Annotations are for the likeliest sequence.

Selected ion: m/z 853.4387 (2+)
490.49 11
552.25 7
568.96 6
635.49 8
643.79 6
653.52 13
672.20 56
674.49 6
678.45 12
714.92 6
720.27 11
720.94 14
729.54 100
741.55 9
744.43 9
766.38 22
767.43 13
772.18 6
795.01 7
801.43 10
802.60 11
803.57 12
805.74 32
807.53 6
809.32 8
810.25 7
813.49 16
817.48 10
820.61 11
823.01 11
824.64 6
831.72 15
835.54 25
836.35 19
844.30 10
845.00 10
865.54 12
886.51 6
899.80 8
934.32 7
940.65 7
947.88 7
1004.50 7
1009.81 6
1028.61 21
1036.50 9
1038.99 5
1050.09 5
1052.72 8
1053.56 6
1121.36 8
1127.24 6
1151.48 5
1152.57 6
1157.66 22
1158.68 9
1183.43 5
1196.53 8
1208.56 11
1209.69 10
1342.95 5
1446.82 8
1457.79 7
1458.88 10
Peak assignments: 490.49 [y4] | 653.52 [y5] | 766.38 [y6] | 865.54 [y7] | 1028.61 [y8] | 1157.66 [y9] | 1342.95 [y11] | 672.20 [y11 2+] | 1457.79 [y12] | 729.54 [y12 2+] | 678.45 [b6] | 940.65 [b8] | 1446.82 [b12] | 635.49 [y5-H2O] | 1036.50 [b9-NH3] | 844.30 [p-H2O 2+] | 767.43 [y6 iso1] | 1158.68 [y9 iso1]
Top candidate: TFN[Deamidated]GKEYVLYTELK (confidence 0.95)
Modifications: deamidation on N3
Chemical formula: C80H120N16O25
Error: +1.1 ppm
Intensity explained: 44%
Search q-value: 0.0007
From protein: Listeria/Bacterioides repeat-containing protein (SAMN02745229_03511, A0A1M6DFM6)
Residues: 1013-1026
Order taken from the database: T1-F2, G4-K5, T11-E12, L13-K14

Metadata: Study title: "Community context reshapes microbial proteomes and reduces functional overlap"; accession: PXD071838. Cleaved with trypsin. Ions fragmented via CID. Expect fragment mass errors of up to 0.5 m/z.